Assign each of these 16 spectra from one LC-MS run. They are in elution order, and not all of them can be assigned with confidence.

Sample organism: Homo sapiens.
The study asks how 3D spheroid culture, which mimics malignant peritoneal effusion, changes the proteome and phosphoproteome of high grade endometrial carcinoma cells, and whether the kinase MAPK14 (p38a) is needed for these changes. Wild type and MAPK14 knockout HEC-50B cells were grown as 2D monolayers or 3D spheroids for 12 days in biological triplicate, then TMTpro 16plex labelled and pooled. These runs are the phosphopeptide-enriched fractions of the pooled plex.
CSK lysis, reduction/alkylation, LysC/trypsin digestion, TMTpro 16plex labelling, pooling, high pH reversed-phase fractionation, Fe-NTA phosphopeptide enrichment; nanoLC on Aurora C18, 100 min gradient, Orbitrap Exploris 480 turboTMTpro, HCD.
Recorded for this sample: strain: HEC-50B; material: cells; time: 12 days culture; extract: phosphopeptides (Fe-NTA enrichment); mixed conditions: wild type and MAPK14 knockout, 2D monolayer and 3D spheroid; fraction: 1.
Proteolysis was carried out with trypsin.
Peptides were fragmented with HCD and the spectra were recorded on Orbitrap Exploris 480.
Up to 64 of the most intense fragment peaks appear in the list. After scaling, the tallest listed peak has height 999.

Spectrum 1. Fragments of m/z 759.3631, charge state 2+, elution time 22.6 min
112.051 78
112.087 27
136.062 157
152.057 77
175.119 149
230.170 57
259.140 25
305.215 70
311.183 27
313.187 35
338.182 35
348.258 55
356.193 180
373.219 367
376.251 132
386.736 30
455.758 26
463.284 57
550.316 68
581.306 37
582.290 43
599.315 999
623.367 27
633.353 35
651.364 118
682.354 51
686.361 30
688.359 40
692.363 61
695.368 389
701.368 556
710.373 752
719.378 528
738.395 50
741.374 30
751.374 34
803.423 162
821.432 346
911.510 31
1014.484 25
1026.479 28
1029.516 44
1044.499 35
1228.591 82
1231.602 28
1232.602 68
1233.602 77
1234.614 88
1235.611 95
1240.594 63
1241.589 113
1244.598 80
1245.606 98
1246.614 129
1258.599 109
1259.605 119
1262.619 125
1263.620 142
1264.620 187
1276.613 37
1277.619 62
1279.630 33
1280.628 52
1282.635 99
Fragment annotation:
175.119	y1+ +R
373.219	y3+ +PT
599.315	y5+ +PE
376.251	b1+ +[TMTpro]-A
463.284	b2+ +S
550.316	b3+ +S
651.364	b4+ +T
738.395	b5+ +S
259.140	y2-NH3+
356.193	y3-NH3+
581.306	y5-H2O+
582.290	y5-NH3+
682.354	y6-H3PO4+
1044.499	y10-H3PO4+
633.353	b4-H2O+
821.432	b6-H3PO4+
348.258	a1+
623.367	a4+
710.373	precursor-H3PO4++
112.087	imm(R-NH3)
305.215	cleaved tag
Candidate: [TMTpro]-ASSTST[Phospho]PEPTR
Estimated confidence: 99%

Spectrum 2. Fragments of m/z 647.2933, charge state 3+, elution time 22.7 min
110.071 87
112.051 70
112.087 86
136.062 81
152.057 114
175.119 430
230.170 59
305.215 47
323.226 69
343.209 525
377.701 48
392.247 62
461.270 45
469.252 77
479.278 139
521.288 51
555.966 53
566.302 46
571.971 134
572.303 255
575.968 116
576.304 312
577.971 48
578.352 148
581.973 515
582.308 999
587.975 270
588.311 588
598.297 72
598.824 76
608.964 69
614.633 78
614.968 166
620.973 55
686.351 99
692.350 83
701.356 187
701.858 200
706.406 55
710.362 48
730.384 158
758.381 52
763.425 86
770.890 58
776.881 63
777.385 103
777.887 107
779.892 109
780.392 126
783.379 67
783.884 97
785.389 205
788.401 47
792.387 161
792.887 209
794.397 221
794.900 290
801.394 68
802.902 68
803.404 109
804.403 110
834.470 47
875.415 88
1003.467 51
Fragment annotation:
175.119	y1+ +R
343.209	y3+ +PA
392.247	b1+ +[TMTpro]-S
479.278	b2+ +S
578.352	b3+ +V
706.406	b4+ +Q
763.425	b5+ +G
834.470	b6+ +A
469.252	y5-H3PO4+
598.297	y6-H3PO4+
377.701	y7-H3PO4++
461.270	b2-H2O+
614.633	precursor-H3PO4+++
112.087	imm(R-NH3)
305.215	cleaved tag
614.968	precursor-H3PO4+++ 13C
Candidate: [TMTpro]-SSVQGASS[Phospho]REGS[Phospho]PAR
Estimated confidence: 65%
Lower-ranked matches: [TMTpro]-SSVQGAS[Phospho]SREGS[Phospho]PAR, 35%

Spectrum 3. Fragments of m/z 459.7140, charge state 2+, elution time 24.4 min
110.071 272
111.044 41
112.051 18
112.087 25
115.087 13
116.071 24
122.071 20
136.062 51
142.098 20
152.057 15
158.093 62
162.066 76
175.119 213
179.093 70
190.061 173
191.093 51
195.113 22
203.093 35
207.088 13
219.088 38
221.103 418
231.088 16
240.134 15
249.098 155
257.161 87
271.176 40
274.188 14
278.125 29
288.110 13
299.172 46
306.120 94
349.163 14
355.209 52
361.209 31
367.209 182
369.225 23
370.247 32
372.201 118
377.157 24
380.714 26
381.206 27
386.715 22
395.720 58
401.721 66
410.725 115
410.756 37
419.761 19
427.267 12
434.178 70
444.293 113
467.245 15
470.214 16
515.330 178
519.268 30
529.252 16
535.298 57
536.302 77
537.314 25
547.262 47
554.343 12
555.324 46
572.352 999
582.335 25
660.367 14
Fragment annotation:
175.119	y1+ +R
274.188	y2+ +V
444.293	y4+ +GL
515.330	y5+ +A
572.352	y6+ +G
355.209	y7++ +H
158.093	y1-NH3+
257.161	y2-NH3+
370.247	y3-NH3+
427.267	y4-NH3+
555.324	y6-NH3+
249.098	b2-H3PO4+
306.120	b3-H3PO4+
377.157	b4-H3PO4+
434.178	b5-H3PO4+
547.262	b6-H3PO4+
410.725	precursor-H3PO4++
299.172	int. GAGL
110.071	imm(H)
112.087	imm(R-NH3)
Candidate: [Acetyl]-S[Phospho]HGAGLVR
Estimated confidence: 99%

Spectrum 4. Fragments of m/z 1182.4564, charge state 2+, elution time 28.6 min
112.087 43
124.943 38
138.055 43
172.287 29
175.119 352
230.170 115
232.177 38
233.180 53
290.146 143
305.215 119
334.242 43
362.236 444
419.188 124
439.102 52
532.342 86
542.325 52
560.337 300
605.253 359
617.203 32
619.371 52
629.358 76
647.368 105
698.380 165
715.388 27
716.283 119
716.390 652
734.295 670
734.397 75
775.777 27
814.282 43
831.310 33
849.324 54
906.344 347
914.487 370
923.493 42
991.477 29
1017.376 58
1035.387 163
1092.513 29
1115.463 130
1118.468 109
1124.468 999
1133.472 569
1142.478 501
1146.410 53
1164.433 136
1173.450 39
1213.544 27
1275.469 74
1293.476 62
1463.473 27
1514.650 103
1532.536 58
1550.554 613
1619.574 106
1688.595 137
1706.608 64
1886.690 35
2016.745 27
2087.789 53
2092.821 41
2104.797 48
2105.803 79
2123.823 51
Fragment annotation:
175.119	y1+ +R
290.146	y2+ +D
419.188	y3+ +E
605.253	y5+ +GE
734.295	y6+ +E
849.324	y7+ +D
906.344	y8+ +G
1035.387	y9+ +E
1164.433	y10+ +E
1293.476	y11+ +E
1550.554	y13+ +PC[Carbamidomethyl]
775.777	y13++
362.236	b1+ +[TMTpro]-G
560.337	b3+ +PT
647.368	b4+ +S
716.283	y6-H2O+
831.310	y7-H2O+
1017.376	y9-H2O+
1146.410	y10-H2O+
1275.469	y11-H2O+
1532.536	y13-H2O+
1619.574	y14-H3PO4+
1706.608	y15-H3PO4+
542.325	b3-H2O+
629.358	b4-H2O+
716.390	b5-H3PO4+
334.242	a1+
532.342	a3+
619.371	a4+
1133.472	precursor-H3PO4++
1173.450	precursor-H2O++
112.087	imm(R-NH3)
305.215	cleaved tag
Candidate: [TMTpro]-GPTSS[Phospho]PC[Carbamidomethyl]EEEGDEGEEDR
Estimated confidence: 99%

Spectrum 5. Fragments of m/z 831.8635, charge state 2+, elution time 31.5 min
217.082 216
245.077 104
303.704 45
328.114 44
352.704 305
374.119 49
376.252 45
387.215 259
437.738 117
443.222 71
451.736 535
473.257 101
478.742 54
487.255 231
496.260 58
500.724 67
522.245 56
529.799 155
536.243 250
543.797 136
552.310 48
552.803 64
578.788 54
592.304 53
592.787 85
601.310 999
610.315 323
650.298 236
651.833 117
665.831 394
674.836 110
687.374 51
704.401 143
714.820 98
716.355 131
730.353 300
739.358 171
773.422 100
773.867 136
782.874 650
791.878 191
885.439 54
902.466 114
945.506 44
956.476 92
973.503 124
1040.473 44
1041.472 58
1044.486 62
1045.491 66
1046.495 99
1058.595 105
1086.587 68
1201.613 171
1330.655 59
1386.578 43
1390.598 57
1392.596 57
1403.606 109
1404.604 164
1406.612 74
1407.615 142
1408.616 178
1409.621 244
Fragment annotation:
376.252	b1+ +[TMTpro]-A
704.401	b4+ +RGD
500.724	b6++ +S[Phospho]E
536.243	b7++ +A
592.787	b8++ +L
650.298	b9++ +D
714.820	b10++ +E
217.082	y2-H2O+
687.374	b4-NH3+
773.422	b5-H3PO4+
902.466	b6-H3PO4+
451.736	b6-H3PO4++
973.503	b7-H3PO4+
487.255	b7-H3PO4++
1086.587	b8-H3PO4+
543.797	b8-H3PO4++
1201.613	b9-H3PO4+
601.310	b9-H3PO4++
1330.655	b10-H3PO4+
665.831	b10-H3PO4++
730.353	b11-H3PO4++
782.874	precursor-H3PO4++
245.077	int. DE
374.119	int. DEE
Candidate: [TMTpro]-ARGDS[Phospho]EALDEES
Estimated confidence: 99%

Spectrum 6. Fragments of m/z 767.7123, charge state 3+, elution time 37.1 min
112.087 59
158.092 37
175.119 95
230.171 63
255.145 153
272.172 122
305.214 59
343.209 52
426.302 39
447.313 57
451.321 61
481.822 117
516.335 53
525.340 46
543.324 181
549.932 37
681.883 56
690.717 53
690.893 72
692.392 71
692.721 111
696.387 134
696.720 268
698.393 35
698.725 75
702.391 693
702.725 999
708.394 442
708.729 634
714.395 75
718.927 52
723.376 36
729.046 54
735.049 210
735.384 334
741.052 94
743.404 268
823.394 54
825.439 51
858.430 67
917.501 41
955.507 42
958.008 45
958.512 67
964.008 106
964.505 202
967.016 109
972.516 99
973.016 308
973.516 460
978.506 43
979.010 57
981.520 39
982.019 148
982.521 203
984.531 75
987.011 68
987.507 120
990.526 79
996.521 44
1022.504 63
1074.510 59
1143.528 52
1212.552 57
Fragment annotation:
175.119	y1+ +R
272.172	y2+ +P
343.209	y3+ +A
543.324	y5+ +SL
743.404	y7+ +AE
858.430	y8+ +D
447.313	b2++ +[TMTpro]-K[TMTpro]R
158.092	y1-NH3+
255.145	y2-NH3+
1143.528	y11-H3PO4+
481.822	b3-H3PO4++
525.340	b4-H3PO4++
735.049	precursor-H3PO4+++
112.087	imm(R-NH3)
305.214	cleaved tag
735.384	precursor-H3PO4+++ 13C
Candidate: [TMTpro]-K[TMTpro]RS[Phospho]SS[Phospho]EDAESLAPR
Estimated confidence: 60%
Lower-ranked matches: [TMTpro]-K[TMTpro]RS[Phospho]S[Phospho]SEDAESLAPR, 35%

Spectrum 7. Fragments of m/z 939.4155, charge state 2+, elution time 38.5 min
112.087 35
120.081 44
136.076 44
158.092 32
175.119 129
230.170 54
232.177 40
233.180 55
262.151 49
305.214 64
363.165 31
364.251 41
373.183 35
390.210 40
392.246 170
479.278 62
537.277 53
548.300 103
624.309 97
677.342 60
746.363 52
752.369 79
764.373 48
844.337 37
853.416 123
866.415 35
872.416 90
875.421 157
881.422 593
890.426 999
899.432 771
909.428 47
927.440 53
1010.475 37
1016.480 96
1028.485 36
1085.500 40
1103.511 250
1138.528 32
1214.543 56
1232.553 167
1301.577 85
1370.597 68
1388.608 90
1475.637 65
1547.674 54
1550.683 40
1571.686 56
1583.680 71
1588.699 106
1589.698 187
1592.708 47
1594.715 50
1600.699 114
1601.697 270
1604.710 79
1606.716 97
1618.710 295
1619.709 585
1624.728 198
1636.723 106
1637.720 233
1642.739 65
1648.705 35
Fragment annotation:
175.119	y1+ +R
262.151	y2+ +S
390.210	y3+ +Q
537.277	y4+ +F
624.309	y5+ +S
752.369	y6+ +Q
853.416	y7+ +T
1016.480	y8+ +Y
1103.511	y9+ +S
1232.553	y10+ +E
392.246	b1+ +[TMTpro]-S
479.278	b2+ +S
158.092	y1-NH3+
373.183	y3-NH3+
1085.500	y9-H2O+
1214.543	y10-H2O+
1301.577	y11-H3PO4+
1388.608	y12-H3PO4+
548.300	b3-H3PO4+
677.342	b4-H3PO4+
764.373	b5-H3PO4+
844.337	b5-H2O+
927.440	b6-H3PO4+
1028.485	b7-H3PO4+
364.251	a1+
890.426	precursor-H3PO4++
363.165	int. QSF
112.087	imm(R-NH3)
120.081	imm(F)
136.076	imm(Y)
305.214	cleaved tag
Candidate: [TMTpro]-SSS[Phospho]ESYTQSFQSR
Estimated confidence: 99%

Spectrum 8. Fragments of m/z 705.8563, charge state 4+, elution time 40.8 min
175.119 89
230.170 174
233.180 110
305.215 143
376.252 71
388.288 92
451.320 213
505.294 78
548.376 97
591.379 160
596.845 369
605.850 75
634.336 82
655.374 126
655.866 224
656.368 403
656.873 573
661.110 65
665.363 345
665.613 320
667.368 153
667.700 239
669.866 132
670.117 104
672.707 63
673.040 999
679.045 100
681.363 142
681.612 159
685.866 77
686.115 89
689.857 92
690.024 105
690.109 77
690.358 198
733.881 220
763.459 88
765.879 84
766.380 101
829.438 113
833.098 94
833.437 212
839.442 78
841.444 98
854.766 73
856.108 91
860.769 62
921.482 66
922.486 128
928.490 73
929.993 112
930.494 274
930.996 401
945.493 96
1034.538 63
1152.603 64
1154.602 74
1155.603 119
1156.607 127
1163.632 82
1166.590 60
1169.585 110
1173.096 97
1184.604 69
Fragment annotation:
451.320	y1+ +K[TMTpro]
655.374	y3+ +GM[Oxidation]
765.879	y11++
376.252	b1+ +[TMTpro]-A
505.294	b2+ +E
634.336	b3+ +E
591.379	y3-CH4SO+
733.881	y11-CH4SO++
596.845	b6-H3PO4++
1034.538	b14-H3PO4++
681.363	precursor-H3PO4++++
689.857	precursor-CH4SO++++
305.215	cleaved tag
681.612	precursor-H3PO4++++ 13C
690.109	precursor-CH4SO++++ 13C
690.358	precursor-CH4SO++++ 13C2
766.380	y11++ 13C
Candidate: [TMTpro]-AEEGK[TMTpro]S[Phospho]PFRESSGDGM[Oxidation]K[TMTpro]
Estimated confidence: 85%
Lower-ranked matches: another sequence or form, 15%

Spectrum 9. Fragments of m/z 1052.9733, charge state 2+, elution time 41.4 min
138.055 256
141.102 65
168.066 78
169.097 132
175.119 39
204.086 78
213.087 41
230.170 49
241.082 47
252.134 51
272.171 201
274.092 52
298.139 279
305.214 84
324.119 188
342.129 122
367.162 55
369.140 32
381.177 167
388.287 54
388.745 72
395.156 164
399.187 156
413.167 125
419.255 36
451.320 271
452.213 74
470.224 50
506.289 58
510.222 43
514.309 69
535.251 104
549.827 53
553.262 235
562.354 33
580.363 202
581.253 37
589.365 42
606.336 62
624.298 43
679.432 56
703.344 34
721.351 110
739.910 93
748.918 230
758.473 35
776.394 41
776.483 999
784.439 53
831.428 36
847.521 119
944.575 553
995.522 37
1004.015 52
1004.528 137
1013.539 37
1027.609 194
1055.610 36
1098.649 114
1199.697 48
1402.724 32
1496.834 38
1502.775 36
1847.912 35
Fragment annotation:
451.320	y1+ +K[TMTpro]
580.363	y2+ +E
679.432	y3+ +V
776.483	y4+ +P
847.521	y5+ +A
944.575	y6+ +P
562.354	y2-H2O+
758.473	y4-H2O+
1027.609	y7-H3PO4+
1098.649	y8-H3PO4+
549.827	y8-H3PO4++
1199.697	y9-H3PO4+
1496.834	y12-H3PO4+
748.918	y12-H3PO4++
784.439	y13-H3PO4++
241.082	b2-H2O+
342.129	b3-H3PO4+
413.167	b4-H3PO4+
510.222	b5-H3PO4+
581.253	b6-H3PO4+
141.102	int. AP-CO
169.097	int. AP
298.139	int. PAE
399.187	int. PAET
470.224	int. PAETA
305.214	cleaved tag
Candidate: [Acetyl]-SET[Phospho]APAETAT[Phospho]PAPVEK[TMTpro]
Estimated confidence: 50%
Lower-ranked matches: [Acetyl]-S[Phospho]ETAPAETAT[Phospho]PAPVEK[TMTpro], 45%

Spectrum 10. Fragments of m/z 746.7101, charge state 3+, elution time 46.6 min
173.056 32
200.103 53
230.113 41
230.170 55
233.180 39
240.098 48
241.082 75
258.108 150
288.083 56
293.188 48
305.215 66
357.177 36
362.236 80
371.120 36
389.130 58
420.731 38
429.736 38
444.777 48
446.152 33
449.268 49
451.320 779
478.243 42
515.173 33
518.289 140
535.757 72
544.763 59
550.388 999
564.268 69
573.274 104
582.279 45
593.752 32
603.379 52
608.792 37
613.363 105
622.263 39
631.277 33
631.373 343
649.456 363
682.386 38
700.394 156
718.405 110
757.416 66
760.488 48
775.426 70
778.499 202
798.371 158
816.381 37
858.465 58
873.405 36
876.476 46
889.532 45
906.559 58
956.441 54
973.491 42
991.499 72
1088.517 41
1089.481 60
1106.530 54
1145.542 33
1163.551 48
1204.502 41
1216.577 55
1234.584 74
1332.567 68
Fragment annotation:
451.320	y1+ +K[TMTpro]
550.388	y2+ +V
649.456	y3+ +V
778.499	y4+ +E
906.559	y5+ +Q
362.236	b1+ +[TMTpro]-G
449.268	b2+ +S
816.381	b5+ +S[Phospho]LS
873.405	b6+ +G
1089.481	b8+ +TD
1204.502	b9+ +D
1332.567	b11+ +GA
760.488	y4-H2O+
889.532	y5-NH3+
444.777	y5-H2O++
518.289	b3-H3PO4+
631.373	b4-H3PO4+
718.405	b5-H3PO4+
798.371	b5-H2O+
775.426	b6-H3PO4+
876.476	b7-H3PO4+
956.441	b7-H2O+
991.499	b8-H3PO4+
1106.530	b9-H3PO4+
1163.551	b10-H3PO4+
1234.584	b11-H3PO4+
173.056	int. DG
200.103	int. AQ
230.113	int. QE-CO
240.098	int. QE-H2O
258.108	int. QE
288.083	int. DDG
357.177	int. QEV
389.130	int. GTDD
305.215	cleaved tag
Candidate: [TMTpro]-GSS[Phospho]LSGTDDGAQEVVK[TMTpro]
Estimated confidence: 95%

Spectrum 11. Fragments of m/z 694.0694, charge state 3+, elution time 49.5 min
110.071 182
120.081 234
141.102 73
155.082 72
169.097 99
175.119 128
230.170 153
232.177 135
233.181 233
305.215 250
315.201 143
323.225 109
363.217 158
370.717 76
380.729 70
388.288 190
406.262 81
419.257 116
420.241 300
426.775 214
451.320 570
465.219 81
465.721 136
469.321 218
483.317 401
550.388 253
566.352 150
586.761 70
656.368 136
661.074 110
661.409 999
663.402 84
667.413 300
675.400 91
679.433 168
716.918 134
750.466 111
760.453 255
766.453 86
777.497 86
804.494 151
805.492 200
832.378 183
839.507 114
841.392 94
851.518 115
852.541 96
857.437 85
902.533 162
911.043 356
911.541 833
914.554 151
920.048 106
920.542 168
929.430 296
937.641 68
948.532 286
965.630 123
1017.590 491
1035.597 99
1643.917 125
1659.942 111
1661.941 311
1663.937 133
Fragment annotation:
451.320	y1+ +K[TMTpro]
550.388	y2+ +V
679.433	y3+ +E
750.466	y4+ +A
851.518	y5+ +T
420.241	b1+ +[TMTpro]-D
852.541	b2+ +K[TMTpro]
426.775	b2++
965.630	b3+ +L
483.317	b3++
920.542	y6-H3PO4+
1017.590	y7-H3PO4+
1643.917	y9-NH3+
566.352	b5-H3PO4++
716.918	b8-H3PO4++
766.453	b9-H3PO4++
937.641	a3+
661.409	precursor-H3PO4+++
305.215	cleaved tag
Candidate: [TMTpro]-DK[TMTpro]LPS[Phospho]TAEVK[TMTpro]
Estimated confidence: 99%

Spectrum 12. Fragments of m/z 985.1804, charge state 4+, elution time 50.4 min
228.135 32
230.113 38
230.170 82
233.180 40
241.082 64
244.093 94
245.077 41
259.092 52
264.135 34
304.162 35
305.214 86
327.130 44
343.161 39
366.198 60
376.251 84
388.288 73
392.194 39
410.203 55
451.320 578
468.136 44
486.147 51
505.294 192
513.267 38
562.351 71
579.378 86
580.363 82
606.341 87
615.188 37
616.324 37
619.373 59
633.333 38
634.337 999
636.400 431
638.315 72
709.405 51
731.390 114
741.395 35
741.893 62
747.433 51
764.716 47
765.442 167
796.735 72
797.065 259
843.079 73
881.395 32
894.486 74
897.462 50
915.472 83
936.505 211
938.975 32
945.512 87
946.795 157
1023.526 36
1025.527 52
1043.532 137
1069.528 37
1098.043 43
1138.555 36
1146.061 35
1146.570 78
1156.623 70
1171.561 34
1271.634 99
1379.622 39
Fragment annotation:
451.320	y1+ +K[TMTpro]
579.378	y2+ +Q
636.400	y3+ +G
765.442	y4+ +E
894.486	y5+ +E
1023.526	y6+ +E
1138.555	y7+ +D
376.251	b1+ +[TMTpro]-A
505.294	b2+ +E
634.337	b3+ +E
731.390	b4+ +P
915.472	b6+ +PS
1043.532	b7+ +Q
1156.623	b8+ +L
1271.634	b9+ +D
562.351	y2-NH3+
619.373	y3-NH3+
747.433	y4-H2O+
1379.622	y10-H3PO4+
616.324	b3-H2O+
897.462	b6-H2O+
1025.527	b7-H2O+
606.341	a3+
228.135	int. QV
230.113	int. TQ
241.082	int. EE-H2O
244.093	int. DQ
245.077	int. DE
259.092	int. EE
343.161	int. VQD
410.203	int. PPSQ
638.315	int. PPSQLD
305.214	cleaved tag
Candidate: [TMTpro]-AEEPPSQLDQDTQVQDMDEGS[Phospho]DDEEEGQK[TMTpro]
Estimated confidence: 75%
Lower-ranked matches: [TMTpro]-AEEPPSQLDQDT[Phospho]QVQDMDEGSDDEEEGQK[TMTpro], 20%

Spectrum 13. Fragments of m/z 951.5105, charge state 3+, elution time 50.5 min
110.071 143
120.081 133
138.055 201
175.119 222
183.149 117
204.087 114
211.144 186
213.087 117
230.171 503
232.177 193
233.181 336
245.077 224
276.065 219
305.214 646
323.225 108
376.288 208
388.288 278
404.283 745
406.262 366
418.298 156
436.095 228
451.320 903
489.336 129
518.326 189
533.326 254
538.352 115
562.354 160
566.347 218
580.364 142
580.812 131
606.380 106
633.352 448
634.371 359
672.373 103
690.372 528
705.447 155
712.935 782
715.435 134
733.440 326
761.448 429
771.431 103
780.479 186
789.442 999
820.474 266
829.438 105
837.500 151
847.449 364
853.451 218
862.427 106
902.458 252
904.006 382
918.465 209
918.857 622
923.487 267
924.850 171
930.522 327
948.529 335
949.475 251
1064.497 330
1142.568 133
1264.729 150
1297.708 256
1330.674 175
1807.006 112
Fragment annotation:
451.320	y1+ +K[TMTpro]
566.347	y2+ +D
780.479	y4+ +TI
712.935	y7++ +PK[TMTpro]D
404.283	b1+ +[TMTpro]-V
533.326	b2+ +E
634.371	b3+ +T
733.440	b4+ +V
820.474	b5+ +S
948.529	b6+ +Q
1807.006	y11-H3PO4+
904.006	y11-H3PO4++
715.435	b4-H2O+
930.522	b6-H2O+
1330.674	b10-H3PO4+
376.288	a1+
606.380	a3+
705.447	a4+
918.857	precursor-H3PO4+++
305.214	cleaved tag
Candidate: [TMTpro]-VETVSQPSES[Phospho]PK[TMTpro]DTIDK[TMTpro]
Estimated confidence: 75%
Lower-ranked matches: [TMTpro]-VETVSQPS[Phospho]ESPK[TMTpro]DTIDK[TMTpro], 25%

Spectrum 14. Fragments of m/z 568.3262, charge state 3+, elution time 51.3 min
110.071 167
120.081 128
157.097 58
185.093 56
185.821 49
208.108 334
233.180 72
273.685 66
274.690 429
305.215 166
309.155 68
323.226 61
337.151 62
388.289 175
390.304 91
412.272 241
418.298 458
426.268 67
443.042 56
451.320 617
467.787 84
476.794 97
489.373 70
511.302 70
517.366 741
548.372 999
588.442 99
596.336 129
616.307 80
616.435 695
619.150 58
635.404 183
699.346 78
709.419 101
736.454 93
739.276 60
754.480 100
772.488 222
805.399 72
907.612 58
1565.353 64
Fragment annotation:
451.320	y1+ +K[TMTpro]
548.372	y2+ +P
274.690	y2++
635.404	y3+ +S
736.454	y4+ +T
418.298	b1+ +[TMTpro]-L
517.366	b2+ +V
616.435	b3+ +V
772.488	b5-H3PO4+
390.304	a1+
489.373	a2+
588.442	a3+
157.097	int. SP-CO
185.093	int. SP
305.215	cleaved tag
Candidate: [TMTpro]-LVVSS[Phospho]PTSPK[TMTpro]
Estimated confidence: 85%
Lower-ranked matches: [TMTpro]-LVVS[Phospho]SPTSPK[TMTpro], 10%

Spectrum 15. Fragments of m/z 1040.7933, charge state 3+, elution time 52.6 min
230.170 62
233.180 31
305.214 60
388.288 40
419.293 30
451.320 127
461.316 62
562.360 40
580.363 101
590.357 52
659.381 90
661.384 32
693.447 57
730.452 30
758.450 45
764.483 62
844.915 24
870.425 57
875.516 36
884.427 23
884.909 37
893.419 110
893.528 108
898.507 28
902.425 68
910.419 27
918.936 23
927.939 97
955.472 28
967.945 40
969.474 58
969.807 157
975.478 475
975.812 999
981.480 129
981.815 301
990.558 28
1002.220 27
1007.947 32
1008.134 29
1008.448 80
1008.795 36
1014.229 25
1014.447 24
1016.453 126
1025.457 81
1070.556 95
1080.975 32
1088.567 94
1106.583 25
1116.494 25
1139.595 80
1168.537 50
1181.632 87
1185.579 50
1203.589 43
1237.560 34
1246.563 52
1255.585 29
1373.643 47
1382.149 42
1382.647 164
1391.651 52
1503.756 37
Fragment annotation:
451.320	y1+ +K[TMTpro]
580.363	y2+ +E
693.447	y3+ +I
764.483	y4+ +A
893.528	y5+ +E
1139.595	y7+ +MD
870.425	y12++
927.939	y13++ +D
461.316	b1+ +[TMTpro]-R
590.357	b2+ +E
875.516	y5-H2O+
918.936	y13-H2O++
659.381	b3-H3PO4+
758.450	b4-H3PO4+
1168.537	b8-H3PO4+
562.360	a2+
1008.134	precursor-H3PO4+++
305.214	cleaved tag
Candidate: [TMTpro]-RES[Phospho]VAS[Phospho]GDDRAEEDMDEAIEK[TMTpro]
Estimated confidence: 99%

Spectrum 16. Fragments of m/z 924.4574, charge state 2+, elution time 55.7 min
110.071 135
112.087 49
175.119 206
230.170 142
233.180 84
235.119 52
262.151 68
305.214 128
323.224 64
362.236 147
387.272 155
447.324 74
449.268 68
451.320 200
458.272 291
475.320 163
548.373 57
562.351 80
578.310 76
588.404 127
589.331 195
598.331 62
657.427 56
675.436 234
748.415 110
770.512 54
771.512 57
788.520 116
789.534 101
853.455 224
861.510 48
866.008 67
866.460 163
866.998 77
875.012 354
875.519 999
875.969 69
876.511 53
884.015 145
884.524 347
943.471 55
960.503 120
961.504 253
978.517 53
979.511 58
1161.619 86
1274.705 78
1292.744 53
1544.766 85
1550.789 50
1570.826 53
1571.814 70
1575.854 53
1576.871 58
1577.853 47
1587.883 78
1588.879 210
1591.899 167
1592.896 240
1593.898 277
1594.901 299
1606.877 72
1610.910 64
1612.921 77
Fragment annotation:
175.119	y1+ +R
387.272	y3+ +LV
589.331	y5+ +SD
449.268	b2+ +[TMTpro]-SG
562.351	b3+ +L
675.436	b4+ +L
876.511	b6+ +NS
657.427	b4-H2O+
112.087	imm(R-NH3)
305.214	cleaved tag
Candidate: [TMTpro]-SGLLNSTS[Phospho]DSDLVR
Estimated confidence: 50%
Lower-ranked matches: [TMTpro]-SGLLNST[Phospho]SDSDLVR, 30%; [TMTpro]-SGLLNS[Phospho]TSDSDLVR, 5%